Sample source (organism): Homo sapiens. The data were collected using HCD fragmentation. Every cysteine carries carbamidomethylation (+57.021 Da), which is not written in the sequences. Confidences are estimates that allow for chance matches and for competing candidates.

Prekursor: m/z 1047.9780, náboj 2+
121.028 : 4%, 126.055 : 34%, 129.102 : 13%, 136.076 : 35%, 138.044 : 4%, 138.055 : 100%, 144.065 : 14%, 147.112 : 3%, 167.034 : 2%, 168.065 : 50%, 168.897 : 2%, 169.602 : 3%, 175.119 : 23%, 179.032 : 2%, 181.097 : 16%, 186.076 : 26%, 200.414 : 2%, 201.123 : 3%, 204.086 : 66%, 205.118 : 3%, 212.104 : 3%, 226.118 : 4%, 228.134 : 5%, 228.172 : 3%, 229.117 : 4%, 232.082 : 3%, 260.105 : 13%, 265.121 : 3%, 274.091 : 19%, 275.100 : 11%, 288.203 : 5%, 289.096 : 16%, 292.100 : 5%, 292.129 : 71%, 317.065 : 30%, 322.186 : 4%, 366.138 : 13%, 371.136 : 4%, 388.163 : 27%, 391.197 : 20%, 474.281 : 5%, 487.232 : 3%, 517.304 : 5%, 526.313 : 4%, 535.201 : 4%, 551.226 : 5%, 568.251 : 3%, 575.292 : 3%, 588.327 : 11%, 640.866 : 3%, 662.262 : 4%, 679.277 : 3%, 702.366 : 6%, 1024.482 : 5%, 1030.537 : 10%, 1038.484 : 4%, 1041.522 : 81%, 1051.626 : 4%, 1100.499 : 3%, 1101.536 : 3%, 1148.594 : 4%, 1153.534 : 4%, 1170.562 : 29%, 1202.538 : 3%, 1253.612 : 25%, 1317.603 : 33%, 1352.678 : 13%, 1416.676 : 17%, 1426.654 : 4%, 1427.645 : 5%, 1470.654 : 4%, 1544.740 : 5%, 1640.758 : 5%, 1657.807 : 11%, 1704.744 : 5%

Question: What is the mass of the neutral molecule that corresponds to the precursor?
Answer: M = (m/z − 1.00728) × 2 = 2093.941 Da.

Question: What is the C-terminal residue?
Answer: Arginine, written R.

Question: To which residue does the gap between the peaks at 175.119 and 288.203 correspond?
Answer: The gap is 113.084, which matches leucine or isoleucine (L/I), residue mass 113.084.

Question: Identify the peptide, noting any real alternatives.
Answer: YQVCQVM[+15.9949]EPNQNNWLR
Conf.: firm

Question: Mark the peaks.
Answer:
175.12,y1 +R
288.20,y2 +L
474.28,y3 +W
588.33,y4 +N
702.37,y5 +N
1041.52,y8 +PNQ
1170.56,y9 +E
1317.60,y10 +M[+15.9949]
1416.68,y11 +V
1544.74,y12 +Q
1704.74,y13 +C
292.13,b2 +YQ
391.20,b3 +V
551.23,b4 +C
679.28,b5 +Q
1024.48,y8-NH3
1153.53,y9-NH3
1640.76,y13-CH4SO
275.10,b2-NH3
662.26,b5-NH3
388.16,internal-QVC
487.23,internal-VCQV
535.20,internal-CQVM[+15.9949]
136.08,immonium Y

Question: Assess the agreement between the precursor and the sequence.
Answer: Calculated m/z: 1047.9778; error: +0.2 ppm.

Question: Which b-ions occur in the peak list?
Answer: b2, b3, b4 and b5.

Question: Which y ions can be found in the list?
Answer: y1, y2, y3, y4, y5, y8, y9, y10, y11, y12 and y13.